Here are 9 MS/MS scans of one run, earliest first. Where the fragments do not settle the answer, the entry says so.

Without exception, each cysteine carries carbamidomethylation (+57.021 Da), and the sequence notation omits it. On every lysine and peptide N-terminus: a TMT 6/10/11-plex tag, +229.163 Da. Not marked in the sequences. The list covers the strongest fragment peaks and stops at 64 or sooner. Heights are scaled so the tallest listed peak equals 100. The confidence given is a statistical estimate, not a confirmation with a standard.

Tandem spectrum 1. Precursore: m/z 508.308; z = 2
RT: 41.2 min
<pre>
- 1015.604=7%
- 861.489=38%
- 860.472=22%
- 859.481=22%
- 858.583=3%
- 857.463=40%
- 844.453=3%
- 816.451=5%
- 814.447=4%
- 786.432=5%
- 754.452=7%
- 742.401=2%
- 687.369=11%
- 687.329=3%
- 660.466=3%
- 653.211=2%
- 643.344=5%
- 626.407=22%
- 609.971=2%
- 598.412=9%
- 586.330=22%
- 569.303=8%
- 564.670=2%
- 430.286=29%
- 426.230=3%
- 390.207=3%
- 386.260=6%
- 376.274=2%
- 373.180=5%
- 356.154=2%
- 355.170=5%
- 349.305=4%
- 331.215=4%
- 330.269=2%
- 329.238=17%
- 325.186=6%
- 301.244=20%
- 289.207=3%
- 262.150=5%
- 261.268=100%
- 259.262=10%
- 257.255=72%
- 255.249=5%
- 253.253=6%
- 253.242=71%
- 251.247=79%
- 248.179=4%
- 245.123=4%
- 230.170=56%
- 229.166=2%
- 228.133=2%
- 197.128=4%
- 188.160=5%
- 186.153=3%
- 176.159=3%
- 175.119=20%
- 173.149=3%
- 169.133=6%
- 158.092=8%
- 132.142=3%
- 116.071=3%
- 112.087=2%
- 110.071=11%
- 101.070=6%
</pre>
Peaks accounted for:
175.119 y1
262.150 y2
390.207 y3
586.330 y5
687.369 y6
329.238 b1
430.286 b2
626.407 b4
754.452 b5
158.092 y1-NH3
245.123 y2-NH3
373.180 y3-NH3
569.303 y5-NH3
301.244 a1
598.412 a4
1015.604 precursor
325.186 int. PVQ
101.070 Q immonium
112.087 R-NH3 immonium
230.170 cleaved tag
Best match: VTPVQSR, probability 60%

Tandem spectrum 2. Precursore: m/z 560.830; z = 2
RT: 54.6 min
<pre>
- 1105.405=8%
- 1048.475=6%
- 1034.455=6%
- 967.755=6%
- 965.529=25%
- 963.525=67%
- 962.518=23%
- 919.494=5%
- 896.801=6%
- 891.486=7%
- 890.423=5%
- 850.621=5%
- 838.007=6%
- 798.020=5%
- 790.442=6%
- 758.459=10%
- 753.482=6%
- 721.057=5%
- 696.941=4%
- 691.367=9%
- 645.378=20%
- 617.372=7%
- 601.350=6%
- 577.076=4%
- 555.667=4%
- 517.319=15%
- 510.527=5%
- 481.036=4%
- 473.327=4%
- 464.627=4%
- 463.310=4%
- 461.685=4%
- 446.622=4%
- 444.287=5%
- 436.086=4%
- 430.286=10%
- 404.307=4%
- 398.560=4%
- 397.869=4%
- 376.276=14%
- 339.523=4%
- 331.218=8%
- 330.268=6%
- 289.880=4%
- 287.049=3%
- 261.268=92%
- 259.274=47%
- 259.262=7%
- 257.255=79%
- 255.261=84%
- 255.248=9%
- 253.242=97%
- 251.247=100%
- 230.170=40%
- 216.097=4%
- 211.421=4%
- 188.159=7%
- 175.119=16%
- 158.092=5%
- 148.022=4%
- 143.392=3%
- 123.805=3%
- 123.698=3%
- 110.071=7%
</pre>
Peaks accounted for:
175.119 y1
691.367 y6
790.442 y7
331.218 b1
430.286 b2
517.319 b3
645.378 b4
758.459 b5
158.092 y1-NH3
230.170 cleaved tag
Best match: TVSQLSTR, probability 80%

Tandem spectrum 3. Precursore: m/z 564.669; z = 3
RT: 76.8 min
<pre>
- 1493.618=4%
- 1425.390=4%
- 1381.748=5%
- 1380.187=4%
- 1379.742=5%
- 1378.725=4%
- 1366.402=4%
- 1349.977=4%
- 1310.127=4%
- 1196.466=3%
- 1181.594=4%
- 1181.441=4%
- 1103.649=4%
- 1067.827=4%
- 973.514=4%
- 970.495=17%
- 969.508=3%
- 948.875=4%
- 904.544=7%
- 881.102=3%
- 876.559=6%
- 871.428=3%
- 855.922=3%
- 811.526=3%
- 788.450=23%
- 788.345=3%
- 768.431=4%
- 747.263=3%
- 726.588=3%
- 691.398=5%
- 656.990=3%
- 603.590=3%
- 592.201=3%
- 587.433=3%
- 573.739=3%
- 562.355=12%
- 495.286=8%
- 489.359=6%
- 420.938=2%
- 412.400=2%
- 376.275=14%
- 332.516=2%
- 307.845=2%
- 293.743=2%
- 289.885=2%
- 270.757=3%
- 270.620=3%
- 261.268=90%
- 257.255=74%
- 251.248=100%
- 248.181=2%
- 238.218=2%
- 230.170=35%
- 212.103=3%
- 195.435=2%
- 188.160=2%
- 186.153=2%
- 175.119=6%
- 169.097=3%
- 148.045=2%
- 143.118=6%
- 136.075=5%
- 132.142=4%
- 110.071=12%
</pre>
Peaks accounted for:
376.275 y1
562.355 y2
691.398 y3
788.450 y4
587.433 b1
904.544 b4
876.559 a4
230.170 cleaved tag
Best match: KSTEPEWK, probability 80%

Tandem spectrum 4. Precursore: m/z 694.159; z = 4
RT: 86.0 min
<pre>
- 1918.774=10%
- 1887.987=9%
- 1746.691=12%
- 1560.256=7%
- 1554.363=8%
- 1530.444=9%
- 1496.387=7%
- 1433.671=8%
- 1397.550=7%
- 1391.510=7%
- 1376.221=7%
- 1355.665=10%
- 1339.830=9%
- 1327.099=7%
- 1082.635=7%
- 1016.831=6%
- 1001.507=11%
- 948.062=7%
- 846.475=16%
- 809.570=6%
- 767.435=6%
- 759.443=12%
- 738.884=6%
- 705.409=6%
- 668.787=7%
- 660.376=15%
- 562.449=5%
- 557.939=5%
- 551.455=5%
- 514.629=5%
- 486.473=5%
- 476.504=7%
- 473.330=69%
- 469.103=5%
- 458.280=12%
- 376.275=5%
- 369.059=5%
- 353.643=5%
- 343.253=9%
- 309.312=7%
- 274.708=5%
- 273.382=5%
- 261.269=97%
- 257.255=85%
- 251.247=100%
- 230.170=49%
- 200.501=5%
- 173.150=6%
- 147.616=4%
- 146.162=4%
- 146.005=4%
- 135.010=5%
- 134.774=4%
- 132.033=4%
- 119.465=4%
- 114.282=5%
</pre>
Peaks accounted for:
376.275 y1
473.330 y2
343.253 b1
458.280 b2
660.376 b4
759.443 b5
846.475 b6
230.170 cleaved tag
Best match: IDTTVSPKPSETKNDPK, probability 90%
Modifications: only the fixed ones; Elemental formula: C111[13C]16H213N25[15N]4O38; Explained intensity: 25%; Bond coverage: 7 of 16; Residues the ladder does not order: P7-D15

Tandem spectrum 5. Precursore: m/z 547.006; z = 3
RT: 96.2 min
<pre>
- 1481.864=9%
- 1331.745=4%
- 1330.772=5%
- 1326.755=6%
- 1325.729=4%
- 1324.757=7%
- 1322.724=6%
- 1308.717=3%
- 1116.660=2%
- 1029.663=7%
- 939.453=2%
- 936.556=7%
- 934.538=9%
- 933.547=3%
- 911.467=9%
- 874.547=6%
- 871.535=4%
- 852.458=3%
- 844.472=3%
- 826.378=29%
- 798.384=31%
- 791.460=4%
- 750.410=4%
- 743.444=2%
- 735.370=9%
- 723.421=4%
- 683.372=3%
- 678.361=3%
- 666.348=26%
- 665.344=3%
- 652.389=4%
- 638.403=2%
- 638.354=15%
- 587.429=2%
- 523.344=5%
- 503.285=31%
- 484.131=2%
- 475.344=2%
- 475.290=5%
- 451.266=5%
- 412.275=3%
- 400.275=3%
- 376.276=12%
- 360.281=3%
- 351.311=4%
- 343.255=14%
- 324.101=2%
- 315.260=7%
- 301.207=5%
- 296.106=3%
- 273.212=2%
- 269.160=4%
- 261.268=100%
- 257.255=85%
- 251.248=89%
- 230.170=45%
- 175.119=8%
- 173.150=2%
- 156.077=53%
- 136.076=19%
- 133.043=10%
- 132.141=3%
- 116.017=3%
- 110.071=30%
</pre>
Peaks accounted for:
376.276 y1
523.344 y2
652.389 y3
723.421 y4
852.458 y5
587.429 b1
1116.660 b6
230.170 cleaved tag
Best match: KSIEAEFK, probability 90%
Modifications: only the fixed ones; Elemental formula: C67[13C]12H130N13[15N]3O20; Explained intensity: 10%; Bond coverage: 6 of 7; Residues the ladder does not order: S2-I3

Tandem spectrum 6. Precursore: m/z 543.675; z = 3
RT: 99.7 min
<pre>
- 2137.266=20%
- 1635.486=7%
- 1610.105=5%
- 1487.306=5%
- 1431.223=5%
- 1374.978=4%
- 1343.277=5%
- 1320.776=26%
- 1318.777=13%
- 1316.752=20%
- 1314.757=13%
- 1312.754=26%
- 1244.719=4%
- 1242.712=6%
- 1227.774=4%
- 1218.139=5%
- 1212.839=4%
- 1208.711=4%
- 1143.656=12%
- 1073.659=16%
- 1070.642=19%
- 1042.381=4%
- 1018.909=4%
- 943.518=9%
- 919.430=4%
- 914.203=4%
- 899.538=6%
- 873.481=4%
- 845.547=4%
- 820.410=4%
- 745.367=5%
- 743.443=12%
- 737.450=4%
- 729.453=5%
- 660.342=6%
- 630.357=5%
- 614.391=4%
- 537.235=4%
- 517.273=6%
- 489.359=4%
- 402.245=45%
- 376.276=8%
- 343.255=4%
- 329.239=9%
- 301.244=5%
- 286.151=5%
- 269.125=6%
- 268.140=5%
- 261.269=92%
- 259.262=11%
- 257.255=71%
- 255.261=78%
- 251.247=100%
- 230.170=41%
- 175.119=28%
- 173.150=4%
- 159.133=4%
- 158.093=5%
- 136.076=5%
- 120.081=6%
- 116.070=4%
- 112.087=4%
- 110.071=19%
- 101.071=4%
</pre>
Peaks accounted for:
175.119 y1
402.245 y3
517.273 y4
630.357 y5
743.443 y6
943.518 y8
329.239 b1
1227.774 b7
614.391 b7²⁺
158.093 y1-NH3
286.151 y2-NH3
301.244 a1
101.071 Q immonium
112.087 R-NH3 immonium
230.170 cleaved tag
Best match: VKAELIDVQR, probability 99%
Modifications: only the fixed ones; Elemental formula: C67[13C]8H131N17[15N]2O20; Explained intensity: 21%; Bond coverage: 7 of 9; Residues the ladder does not order: A3-E4, V8-Q9

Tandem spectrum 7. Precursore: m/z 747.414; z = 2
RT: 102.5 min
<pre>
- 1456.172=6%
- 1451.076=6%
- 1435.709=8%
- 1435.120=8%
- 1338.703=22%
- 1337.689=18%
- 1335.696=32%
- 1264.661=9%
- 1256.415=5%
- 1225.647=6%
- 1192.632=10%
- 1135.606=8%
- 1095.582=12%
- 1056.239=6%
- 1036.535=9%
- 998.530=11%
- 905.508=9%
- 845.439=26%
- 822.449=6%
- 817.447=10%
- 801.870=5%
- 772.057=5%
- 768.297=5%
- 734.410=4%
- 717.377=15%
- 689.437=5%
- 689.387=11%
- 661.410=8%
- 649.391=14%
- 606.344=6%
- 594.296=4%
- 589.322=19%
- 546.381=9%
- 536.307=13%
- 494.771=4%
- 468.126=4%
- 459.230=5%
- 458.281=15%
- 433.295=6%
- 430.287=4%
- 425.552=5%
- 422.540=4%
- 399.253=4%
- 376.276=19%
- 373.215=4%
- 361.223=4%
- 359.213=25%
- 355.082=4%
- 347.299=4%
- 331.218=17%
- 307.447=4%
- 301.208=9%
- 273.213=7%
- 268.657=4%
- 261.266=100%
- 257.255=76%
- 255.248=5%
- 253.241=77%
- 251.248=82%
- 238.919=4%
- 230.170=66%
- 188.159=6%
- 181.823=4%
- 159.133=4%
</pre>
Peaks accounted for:
376.276 y1
536.307 y2
649.391 y3
905.508 y5
359.213 b1
458.281 b2
589.322 b3
717.377 b4
845.439 b5
331.218 a1
430.287 a2
689.387 a4
817.447 a5
230.170 cleaved tag
Best match: EVMQQLCK, probability 99%
Modifications: only the fixed ones; Elemental formula: C58[13C]8H114N14[15N]2O18S2; Explained intensity: 29%; Bond coverage: 7 of 7; Residues the ladder does not order: none

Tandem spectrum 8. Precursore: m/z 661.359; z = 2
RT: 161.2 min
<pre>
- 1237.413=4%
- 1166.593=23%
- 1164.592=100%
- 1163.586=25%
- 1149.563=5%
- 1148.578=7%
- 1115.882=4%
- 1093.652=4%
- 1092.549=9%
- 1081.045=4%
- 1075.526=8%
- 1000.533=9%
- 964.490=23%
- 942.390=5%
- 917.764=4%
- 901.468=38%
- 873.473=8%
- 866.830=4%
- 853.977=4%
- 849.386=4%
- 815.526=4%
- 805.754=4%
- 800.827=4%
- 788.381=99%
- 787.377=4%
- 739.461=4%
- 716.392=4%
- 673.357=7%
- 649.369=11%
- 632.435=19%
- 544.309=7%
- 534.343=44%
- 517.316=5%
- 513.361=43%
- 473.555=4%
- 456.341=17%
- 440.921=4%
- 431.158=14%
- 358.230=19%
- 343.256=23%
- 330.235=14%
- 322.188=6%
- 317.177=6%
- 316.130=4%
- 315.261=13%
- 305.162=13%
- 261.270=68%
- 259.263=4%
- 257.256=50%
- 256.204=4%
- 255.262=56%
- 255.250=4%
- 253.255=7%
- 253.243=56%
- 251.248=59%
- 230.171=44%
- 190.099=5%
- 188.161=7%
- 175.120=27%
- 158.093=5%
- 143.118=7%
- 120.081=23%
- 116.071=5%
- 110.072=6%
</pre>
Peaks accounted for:
175.120 y1
322.188 y2
534.343 y4
649.369 y5
964.490 y7
358.230 b1
544.309 b2
673.357 b3
788.381 b4
901.468 b5
1000.533 b6
158.093 y1-NH3
305.162 y2-NH3
517.316 y4-NH3
330.235 a1
873.473 a5
431.158 int. WED
120.081 F immonium
230.171 cleaved tag
Best match: QWEDLVFR, probability 99%
Modifications: only the fixed ones; Elemental formula: C59[13C]4H93N14[15N]O16; Explained intensity: 37%; Bond coverage: 7 of 7; Residues the ladder does not order: none

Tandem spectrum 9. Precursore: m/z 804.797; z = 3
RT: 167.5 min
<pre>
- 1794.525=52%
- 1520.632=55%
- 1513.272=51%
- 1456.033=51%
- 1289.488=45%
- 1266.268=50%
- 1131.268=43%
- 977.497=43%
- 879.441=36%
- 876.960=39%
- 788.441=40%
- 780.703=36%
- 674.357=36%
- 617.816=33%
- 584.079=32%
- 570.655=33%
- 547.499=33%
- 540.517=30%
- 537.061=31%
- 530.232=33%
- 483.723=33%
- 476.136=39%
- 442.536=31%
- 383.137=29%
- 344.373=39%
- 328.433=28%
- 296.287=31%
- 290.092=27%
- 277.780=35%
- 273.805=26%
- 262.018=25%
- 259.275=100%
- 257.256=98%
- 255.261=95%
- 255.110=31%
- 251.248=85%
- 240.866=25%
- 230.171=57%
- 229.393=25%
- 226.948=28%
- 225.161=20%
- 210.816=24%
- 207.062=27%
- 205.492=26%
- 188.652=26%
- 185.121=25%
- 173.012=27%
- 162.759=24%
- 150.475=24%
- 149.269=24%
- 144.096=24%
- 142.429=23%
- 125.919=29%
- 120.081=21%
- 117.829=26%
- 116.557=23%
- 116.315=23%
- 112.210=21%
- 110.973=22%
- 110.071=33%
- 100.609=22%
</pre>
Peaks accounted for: none
Best match: no peptide assigned

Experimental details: The sample was prepared from Mytilus galloprovincialis. The sample: run type: fraction series; material: gills; mixed conditions: control, solvent control (acetone) and TDCPP 10 µg/L at 7 and 28 days; extract: high pH reversed-phase peptide fraction; fraction: fraction 5. Digestion was done with trypsin. Which instrument? LTQ Orbitrap Elite.